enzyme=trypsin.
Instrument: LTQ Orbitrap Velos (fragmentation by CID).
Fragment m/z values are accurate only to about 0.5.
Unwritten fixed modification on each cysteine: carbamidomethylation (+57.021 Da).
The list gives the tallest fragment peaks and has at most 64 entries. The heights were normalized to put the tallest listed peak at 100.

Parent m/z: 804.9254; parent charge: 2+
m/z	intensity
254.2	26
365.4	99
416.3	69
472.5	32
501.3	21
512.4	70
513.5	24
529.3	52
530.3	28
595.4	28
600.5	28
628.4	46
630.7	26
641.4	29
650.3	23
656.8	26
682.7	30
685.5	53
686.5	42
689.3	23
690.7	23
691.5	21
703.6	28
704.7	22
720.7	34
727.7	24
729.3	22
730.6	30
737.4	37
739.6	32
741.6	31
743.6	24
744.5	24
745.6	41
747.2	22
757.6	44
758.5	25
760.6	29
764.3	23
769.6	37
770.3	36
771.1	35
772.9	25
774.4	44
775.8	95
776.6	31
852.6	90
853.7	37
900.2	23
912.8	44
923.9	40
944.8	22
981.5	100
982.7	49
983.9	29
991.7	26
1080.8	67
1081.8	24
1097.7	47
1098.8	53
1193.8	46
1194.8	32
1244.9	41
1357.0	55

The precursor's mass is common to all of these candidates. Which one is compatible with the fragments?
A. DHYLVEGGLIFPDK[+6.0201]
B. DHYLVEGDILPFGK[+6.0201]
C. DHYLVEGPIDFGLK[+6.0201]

A, i.e. DHYLVEGGLIFPDK[+6.0201]. Matched b and y ions by option: 15 for A, 11 for B and 12 for C.

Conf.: 99%
Peak assignments: y(3) (365.4), y(4) (512.4), y(8) (852.6), y(9) (981.5), y(10) (1080.8), y(11) (1193.8), y(12) (1357.0), b(3) (416.3), b(4) (529.3), b(5) (628.4), b(10) (1097.7), b(11) (1244.9), a(4) (501.3), a(5) (600.5), y(4) 13C (513.5), y(8) 13C (853.7), y(9) 13C (982.7), y(10) 13C (1081.8), y(11) 13C (1194.8)